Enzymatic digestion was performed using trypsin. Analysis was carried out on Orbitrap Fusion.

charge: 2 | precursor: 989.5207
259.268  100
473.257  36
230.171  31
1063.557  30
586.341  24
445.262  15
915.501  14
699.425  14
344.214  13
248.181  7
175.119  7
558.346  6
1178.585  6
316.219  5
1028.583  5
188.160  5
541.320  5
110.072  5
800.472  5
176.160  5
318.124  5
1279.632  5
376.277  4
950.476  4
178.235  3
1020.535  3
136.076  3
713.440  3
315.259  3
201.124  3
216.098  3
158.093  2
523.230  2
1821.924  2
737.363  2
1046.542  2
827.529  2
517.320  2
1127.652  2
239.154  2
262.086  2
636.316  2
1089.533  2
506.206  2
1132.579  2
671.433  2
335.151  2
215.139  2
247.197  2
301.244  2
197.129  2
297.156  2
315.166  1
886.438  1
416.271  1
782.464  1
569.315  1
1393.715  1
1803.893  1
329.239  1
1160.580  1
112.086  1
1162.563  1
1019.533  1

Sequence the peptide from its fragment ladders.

Charge 2+ and m/z 989.5207 put the neutral mass of the precursor at 1977.027 Da.

Take water plus a proton (19.018) as the start and read the y series from the C-terminus:
y1 175.119: +156.101 = R
y2 335.151: +160.032 = C(+57.02)
y4 523.230: +188.079 = perhaps G + M, or S + T (order unknown)
y5 636.316: +113.086 = L/I
y6 737.363: +101.047 = T
y8 950.476: +213.113 = perhaps G + R, or N + V (order unknown)
y9 1063.557: +113.081 = L/I
y10 1178.585: +115.028 = tentatively D
y11 1279.632: +101.047 = T
Intact peptide (MH+) less the final y ion: 698.40 = residues not identified by this step

b series, read from the N-terminus, beginning at a proton (1.007):
b1 344.214: +343.207 = N with the terminal +229.16
b2 473.257: +129.043 = E
b3 586.341: +113.084 = L/I
b4 699.425: +113.084 = L/I
b5 800.472: +101.047 = T
b6 915.501: +115.029 = tentatively D
b7 1028.583: +113.082 = L/I
b8 1127.652: +99.069 = V

The complement of y 737.363 lies 114.03 from b 1127.652: N

These singly charged ions give only part of the sequence: (+229.16)-NELLT{115.029}LVNTL{188.079}C(+57.02)R. Mass does not tell L from I, so L stands for either.

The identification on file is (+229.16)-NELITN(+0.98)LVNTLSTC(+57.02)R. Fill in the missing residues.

115.029 Da is N(+0.98), whose residues add up to 115.027.
188.079 Da is ST, whose residues add up to 188.080.
Its calculated mass is 1977.040 Da, and the precursor gives 1977.027.

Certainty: 0.99
Peak annotations:
b2	473.257
cleaved tag	230.171
y9	1063.557
b3	586.341
a2	445.262
b6	915.501
b4	699.425
b1	344.214
y1	175.119
a3	558.346
y10	1178.585
a1	316.219
b7	1028.583
b5	800.472
y2-17	318.124
y11	1279.632
y8	950.476
int LS	201.124
int NT	216.098
y1-17	158.093
y4	523.230
y6	737.363
b8	1127.652
int TC(+57.02)	262.086
y5	636.316
y4-17	506.206
a4	671.433
y2	335.151
int IT	215.139
int IT-18	197.129
int VNT-18	297.156
int VNT	315.166
b5-18	782.464
b3-17	569.315
y10-18	1160.580
immonium R-17	112.086